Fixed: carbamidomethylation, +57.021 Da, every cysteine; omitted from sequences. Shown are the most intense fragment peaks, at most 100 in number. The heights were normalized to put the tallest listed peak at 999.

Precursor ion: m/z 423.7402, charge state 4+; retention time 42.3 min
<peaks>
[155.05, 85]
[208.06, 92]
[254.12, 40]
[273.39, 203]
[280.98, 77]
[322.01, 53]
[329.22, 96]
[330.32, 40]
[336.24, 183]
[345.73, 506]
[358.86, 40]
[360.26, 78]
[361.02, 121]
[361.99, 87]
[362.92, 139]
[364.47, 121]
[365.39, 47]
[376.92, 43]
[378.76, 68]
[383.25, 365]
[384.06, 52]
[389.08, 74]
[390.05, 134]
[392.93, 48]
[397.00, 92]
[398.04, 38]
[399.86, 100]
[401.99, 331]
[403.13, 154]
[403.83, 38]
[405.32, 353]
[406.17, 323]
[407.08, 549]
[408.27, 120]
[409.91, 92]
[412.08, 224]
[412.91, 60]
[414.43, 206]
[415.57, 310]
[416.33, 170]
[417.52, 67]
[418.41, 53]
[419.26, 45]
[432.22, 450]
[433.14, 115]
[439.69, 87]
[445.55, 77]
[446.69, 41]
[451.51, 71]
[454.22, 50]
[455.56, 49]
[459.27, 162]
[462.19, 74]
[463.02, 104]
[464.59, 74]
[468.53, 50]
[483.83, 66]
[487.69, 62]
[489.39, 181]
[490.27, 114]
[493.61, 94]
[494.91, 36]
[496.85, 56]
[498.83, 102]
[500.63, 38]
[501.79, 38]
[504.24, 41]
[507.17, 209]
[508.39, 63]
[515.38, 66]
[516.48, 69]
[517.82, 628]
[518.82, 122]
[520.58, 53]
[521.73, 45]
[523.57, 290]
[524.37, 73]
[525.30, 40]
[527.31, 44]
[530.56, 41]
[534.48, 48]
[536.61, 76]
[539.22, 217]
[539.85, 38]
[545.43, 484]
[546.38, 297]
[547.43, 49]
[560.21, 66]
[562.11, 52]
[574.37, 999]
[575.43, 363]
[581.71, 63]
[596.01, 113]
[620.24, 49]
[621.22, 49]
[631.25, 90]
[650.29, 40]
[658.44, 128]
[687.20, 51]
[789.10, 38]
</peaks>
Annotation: none
First choice: unassigned
Neutral mass: 1690.932 Da

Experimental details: Proteins were cut into peptides with trypsin. Which fragmentation method? CID. Fragment tolerance: 0.5 m/z.